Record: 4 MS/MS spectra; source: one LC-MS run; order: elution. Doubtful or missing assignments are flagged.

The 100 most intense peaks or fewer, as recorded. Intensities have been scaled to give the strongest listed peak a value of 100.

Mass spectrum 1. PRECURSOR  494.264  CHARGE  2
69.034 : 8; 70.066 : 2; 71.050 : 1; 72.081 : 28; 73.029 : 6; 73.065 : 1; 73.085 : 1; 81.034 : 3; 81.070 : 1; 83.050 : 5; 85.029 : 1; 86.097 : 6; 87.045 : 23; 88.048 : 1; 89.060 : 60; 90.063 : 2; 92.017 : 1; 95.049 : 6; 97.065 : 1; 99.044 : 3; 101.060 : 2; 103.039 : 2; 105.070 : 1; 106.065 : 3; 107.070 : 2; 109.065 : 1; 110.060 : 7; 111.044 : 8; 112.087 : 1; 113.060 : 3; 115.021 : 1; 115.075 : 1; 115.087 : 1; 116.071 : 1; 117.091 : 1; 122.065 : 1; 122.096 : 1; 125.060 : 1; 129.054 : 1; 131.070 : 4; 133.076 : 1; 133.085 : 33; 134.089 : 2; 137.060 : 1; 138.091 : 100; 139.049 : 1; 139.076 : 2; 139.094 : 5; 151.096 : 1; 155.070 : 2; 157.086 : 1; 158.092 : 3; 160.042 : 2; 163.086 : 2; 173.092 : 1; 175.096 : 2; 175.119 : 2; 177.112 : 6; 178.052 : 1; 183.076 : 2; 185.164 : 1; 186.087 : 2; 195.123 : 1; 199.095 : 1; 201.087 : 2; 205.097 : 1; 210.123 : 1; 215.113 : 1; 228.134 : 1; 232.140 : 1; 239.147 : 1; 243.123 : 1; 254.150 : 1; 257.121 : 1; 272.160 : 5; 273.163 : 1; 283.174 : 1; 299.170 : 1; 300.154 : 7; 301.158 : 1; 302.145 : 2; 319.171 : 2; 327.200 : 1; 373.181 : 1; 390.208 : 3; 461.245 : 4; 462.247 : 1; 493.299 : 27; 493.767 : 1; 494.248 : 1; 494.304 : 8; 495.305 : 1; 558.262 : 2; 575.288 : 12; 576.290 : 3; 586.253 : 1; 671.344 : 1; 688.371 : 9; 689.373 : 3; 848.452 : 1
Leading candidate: [Formyl]-TAVINAASGR [0.90]
What each peak is:
Imm-V 72.081
Imm-V+i 73.085
Imm-L/I 86.097
Imm-R-NH3 112.087
y1-NH3 158.092
a2 173.092
y1 175.119
b2-H2O 183.076
b2 201.087
y2-NH3 215.113
y2 232.140
a3 272.160
a3+i 273.163
int(INA) 299.170
b3 300.154
b3+i 301.158
y3-NH3 302.145
y3 319.171
int(VIN) 327.200
y4-NH3 373.181
y4 390.208
y5 461.245
y5+i 462.247
y6-NH3 558.262
y6 575.288
y6+i 576.290
y7-NH3 671.344
y7 688.371
y7+i 689.373

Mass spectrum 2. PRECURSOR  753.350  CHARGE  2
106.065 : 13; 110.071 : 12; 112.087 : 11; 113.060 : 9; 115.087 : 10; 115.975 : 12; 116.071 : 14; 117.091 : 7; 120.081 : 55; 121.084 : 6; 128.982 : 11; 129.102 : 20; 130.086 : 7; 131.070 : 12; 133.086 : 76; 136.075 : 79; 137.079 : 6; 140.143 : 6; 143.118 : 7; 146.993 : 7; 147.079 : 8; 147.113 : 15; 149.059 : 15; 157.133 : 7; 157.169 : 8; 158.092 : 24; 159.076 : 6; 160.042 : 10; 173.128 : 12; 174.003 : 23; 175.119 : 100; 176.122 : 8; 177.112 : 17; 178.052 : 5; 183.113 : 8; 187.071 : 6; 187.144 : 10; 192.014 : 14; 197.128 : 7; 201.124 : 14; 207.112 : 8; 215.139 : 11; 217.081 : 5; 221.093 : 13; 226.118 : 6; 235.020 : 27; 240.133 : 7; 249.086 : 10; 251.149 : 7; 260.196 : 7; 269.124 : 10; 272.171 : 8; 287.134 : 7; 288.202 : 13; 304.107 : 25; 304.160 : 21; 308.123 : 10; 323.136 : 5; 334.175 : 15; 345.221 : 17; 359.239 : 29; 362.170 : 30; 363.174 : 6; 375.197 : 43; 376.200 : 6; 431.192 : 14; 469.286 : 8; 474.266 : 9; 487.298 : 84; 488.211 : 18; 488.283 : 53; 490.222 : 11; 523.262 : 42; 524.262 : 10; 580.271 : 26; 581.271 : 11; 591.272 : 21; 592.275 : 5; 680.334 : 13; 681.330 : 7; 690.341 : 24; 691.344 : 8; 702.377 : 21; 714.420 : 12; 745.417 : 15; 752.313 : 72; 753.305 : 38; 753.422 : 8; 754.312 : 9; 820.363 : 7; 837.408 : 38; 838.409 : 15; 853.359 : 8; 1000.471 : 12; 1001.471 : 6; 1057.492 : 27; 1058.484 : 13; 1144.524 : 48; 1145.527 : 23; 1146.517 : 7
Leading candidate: [Formyl]-GYISGYFVTDAER [0.85]
What each peak is:
Imm-R-NH3 112.087
Imm-F 120.081
Imm-F+i 121.084
Imm-Y 136.075
Imm-Y+i 137.079
y1-NH3 158.092
y1 175.119
y1+i 176.122
a2 221.093
b2 249.086
y2-NH3 287.134
y2 304.160
int(SGY) 308.123
a3 334.175
b3 362.170
b3+i 363.174
y3 375.197
y3+i 376.200
b4-H2O 431.192
b5-H2O 488.211
y4 490.222
y5 591.272
y5+i 592.275
y6 690.341
y6+i 691.344
y7 837.408
y7+i 838.409
y8 1000.471
y8+i 1001.471
y9 1057.492
y10 1144.524
y10+i 1145.527

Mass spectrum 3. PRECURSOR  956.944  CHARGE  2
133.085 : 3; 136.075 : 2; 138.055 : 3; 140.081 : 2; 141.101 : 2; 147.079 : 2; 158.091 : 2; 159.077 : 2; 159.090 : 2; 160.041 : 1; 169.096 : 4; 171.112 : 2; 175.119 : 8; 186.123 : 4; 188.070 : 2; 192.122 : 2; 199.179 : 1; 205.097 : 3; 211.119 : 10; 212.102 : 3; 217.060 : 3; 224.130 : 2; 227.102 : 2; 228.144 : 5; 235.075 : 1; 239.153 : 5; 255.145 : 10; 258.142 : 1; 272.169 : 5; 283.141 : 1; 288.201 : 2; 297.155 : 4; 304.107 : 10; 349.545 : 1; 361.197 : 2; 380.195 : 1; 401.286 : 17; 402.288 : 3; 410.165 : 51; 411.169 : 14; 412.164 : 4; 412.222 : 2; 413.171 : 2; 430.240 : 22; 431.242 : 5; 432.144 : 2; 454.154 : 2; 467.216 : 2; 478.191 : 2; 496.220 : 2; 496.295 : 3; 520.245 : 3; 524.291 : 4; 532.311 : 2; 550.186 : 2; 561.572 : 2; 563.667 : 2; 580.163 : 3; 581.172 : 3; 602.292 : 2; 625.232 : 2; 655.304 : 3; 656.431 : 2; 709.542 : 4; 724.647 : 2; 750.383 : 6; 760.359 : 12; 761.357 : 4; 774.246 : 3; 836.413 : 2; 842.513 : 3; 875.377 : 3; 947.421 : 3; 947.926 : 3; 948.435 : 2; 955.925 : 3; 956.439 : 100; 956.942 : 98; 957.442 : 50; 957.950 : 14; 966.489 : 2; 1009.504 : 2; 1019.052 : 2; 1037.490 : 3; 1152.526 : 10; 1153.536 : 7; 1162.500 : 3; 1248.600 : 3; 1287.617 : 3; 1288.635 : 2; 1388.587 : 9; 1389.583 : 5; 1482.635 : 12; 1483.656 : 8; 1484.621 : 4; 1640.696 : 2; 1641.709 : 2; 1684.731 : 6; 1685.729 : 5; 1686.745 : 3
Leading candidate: ARPAQPESAEDSQDSAPR picked at isotope +1 [0.90]
What each peak is:
y1-NH3 158.091
y1 175.119
b2-NH3 211.119
b2 228.144
y2-NH3 255.145
y2 272.169
int(PAQ) 297.155
y4-H2O 412.222
y4 430.240
y4+i 431.242
a5 496.295
b5 524.291
y6-H2O 655.304
b7 750.383
y7 760.359
y7+i 761.357
y8 875.377
p-H2O²⁺ 947.421
p-H2O²⁺+i 947.926
p-H2O²⁺+2i 948.435
p²⁺ 956.439
p²⁺+i 956.942
p²⁺+2i 957.442
p²⁺+3i 957.950
a10 1009.504
b10 1037.490
b11 1152.526
b11+i 1153.536
y11 1162.500
y13 1388.587
y13+i 1389.583
b14 1482.635
b16 1640.696
b16+i 1641.709
y16 1684.731
y16+i 1685.729
y16+2i 1686.745

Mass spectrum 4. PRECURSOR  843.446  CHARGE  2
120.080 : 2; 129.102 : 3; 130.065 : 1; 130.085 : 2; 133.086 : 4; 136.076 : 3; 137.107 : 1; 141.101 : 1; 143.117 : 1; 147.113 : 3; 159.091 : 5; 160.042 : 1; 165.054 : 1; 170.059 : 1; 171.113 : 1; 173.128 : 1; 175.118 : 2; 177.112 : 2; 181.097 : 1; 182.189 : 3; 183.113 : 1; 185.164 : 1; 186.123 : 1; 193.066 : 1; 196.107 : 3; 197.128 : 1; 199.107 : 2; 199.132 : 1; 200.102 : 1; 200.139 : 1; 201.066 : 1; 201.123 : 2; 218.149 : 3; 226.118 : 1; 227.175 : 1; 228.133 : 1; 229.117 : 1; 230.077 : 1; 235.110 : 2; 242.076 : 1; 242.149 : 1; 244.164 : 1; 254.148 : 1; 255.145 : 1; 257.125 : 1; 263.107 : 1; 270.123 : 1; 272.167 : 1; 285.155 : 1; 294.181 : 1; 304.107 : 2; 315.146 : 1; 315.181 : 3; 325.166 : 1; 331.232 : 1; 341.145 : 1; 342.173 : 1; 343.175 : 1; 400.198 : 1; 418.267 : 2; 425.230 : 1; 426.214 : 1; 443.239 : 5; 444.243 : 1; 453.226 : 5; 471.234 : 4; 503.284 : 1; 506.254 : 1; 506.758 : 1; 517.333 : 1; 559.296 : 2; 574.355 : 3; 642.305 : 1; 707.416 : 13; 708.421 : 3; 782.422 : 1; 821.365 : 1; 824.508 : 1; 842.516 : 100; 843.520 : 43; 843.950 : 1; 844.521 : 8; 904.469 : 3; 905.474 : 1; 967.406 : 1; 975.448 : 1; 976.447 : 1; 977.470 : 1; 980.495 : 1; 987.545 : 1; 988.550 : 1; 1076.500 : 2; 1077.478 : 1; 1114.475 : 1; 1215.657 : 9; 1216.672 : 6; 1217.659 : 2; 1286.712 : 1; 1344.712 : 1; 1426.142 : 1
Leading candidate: [Formyl]-KWGAPTITNDGVSIAK [0.80]
What each peak is:
a1 129.102
y1-NH3 130.085
y1 147.113
Imm-W 159.091
y2-H2O 200.139
y2-NH3 201.123
y2 218.149
int(GAP) 226.118
int(WGA) 315.146
a2 315.181
b2-H2O 325.166
y3 331.232
b2 343.175
b3 400.198
y4 418.267
a4 443.239
a4+i 444.243
b4-H2O 453.226
b4 471.234
y5 517.333
y6 574.355
int(PTITND) 642.305
b7 782.422
y9 904.469
y9+i 905.474
b9-NH3 980.495
y12 1215.657
y13 1286.712

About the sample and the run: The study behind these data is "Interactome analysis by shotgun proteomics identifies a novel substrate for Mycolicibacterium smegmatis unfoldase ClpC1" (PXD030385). Sample from Mycolicibacterium smegmatis MC2 155. Sample details: strain: MC2155; treatment: anti-FLAG co-immunoprecipitation. Digestion: trypsin. Acquisition was done on Q Exactive.